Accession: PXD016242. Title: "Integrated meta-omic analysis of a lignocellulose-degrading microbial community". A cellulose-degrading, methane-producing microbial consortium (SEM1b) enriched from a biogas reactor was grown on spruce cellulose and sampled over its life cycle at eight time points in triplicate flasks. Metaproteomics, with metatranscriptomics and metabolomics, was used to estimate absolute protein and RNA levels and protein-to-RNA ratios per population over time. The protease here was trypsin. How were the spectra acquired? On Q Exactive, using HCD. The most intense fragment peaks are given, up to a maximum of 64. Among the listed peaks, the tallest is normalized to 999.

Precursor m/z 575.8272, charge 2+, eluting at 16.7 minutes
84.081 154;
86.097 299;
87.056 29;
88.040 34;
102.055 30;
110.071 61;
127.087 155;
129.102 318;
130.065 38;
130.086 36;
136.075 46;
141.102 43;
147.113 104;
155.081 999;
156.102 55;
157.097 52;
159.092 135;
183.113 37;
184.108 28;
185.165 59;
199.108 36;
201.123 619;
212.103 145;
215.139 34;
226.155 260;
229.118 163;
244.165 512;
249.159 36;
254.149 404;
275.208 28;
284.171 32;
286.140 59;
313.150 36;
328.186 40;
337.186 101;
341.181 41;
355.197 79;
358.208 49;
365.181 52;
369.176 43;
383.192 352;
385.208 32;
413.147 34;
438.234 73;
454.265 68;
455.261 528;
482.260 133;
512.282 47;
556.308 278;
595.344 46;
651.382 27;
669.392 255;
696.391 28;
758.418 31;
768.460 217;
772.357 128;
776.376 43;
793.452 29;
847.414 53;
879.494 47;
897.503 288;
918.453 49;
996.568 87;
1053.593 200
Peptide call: PGVEVITPNPK
Chance of being right: 0.99
Not ruled out: nothing close
Modified residues: none; Molecular formula: C52H87N13O16; Explained intensity: 86%; Bonds covered: 10 of 10; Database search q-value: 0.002; Protein: Sulfate ABC transporter, periplasmic sulfate-binding protein (Cthe_2531, A3DIF4); Measured neutral mass: 1149.640 Da; Residues the ladder does not order: none
Assigned peaks:
ion	m/z
y(1)	147.113
y(2)	244.165
y(3)	358.208
y(4)	455.261
y(5)	556.308
y(6)	669.392
y(7)	768.460
y(8)	897.503
y(9)	996.568
y(10)	1053.593
b(2)	155.081
b(3)	254.149
b(4)	383.192
b(5)	482.260
b(6)	595.344
b(7)	696.391
y(1)-18	129.102
y(1)-17	130.086
y(3)-17	341.181
y(4)-17	438.234
y(6)-18	651.382
y(8)-18	879.494
b(4)-18	365.181
a(2)	127.087
a(3)	226.155
a(4)	355.197
a(5)	454.265
GV internal	157.097
PN-28 internal	184.108
TP internal	199.108
VE-28 internal	201.123
PN internal	212.103
IT internal	215.139
VE internal	229.118
GVE internal	286.140
TPN internal	313.150
VEV internal	328.186
GVEV internal	385.208
imm(K-17)	84.081
imm(L/I)	86.097
imm(N)	87.056
imm(E)	102.055